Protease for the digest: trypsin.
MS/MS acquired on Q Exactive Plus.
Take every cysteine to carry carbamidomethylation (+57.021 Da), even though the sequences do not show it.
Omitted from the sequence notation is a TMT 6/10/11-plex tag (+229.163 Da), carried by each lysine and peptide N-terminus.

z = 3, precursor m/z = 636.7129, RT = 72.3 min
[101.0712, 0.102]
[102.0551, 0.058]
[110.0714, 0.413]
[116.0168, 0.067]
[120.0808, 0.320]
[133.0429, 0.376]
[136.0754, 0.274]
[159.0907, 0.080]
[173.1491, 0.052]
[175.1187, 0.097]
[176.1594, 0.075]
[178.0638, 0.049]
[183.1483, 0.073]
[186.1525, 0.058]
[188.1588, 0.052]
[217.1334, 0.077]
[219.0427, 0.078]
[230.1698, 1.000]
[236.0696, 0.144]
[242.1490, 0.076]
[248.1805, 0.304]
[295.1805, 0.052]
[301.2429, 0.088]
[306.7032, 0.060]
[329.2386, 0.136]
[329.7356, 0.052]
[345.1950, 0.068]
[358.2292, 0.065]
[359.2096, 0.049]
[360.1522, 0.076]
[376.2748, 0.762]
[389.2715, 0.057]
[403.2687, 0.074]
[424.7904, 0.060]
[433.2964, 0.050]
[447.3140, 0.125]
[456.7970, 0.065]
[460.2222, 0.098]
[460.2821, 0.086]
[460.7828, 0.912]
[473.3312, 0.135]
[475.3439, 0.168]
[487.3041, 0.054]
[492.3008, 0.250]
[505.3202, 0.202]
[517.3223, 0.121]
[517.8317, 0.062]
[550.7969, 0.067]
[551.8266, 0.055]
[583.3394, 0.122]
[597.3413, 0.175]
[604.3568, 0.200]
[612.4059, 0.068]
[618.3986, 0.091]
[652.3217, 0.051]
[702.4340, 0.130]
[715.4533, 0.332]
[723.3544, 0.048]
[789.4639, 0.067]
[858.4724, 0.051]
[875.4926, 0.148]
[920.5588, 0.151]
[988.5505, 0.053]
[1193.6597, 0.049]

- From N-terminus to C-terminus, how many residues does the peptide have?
  10 residues in total.

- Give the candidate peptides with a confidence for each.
  KAFDICPLEK
Match confidence: 99%

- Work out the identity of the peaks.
  376.27 -> y1; 505.32 -> y2; 618.40 -> y3; 715.45 -> y4; 358.23 -> y4 2+; 875.49 -> y5; 988.55 -> y6; 329.74 -> b2 2+; 403.27 -> b3 2+; 920.56 -> b4; 460.78 -> b4 2+; 517.32 -> b5 2+; 1193.66 -> b6; 597.34 -> b6 2+; 487.30 -> y2-H2O; 858.47 -> y5-NH3; 102.06 -> E immonium; 120.08 -> F immonium; 133.04 -> C(cam) immonium; 230.17 -> tag ion

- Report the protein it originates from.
  Complement component 5 (C5, A0A0F6QMJ3), residues 1154 to 1163.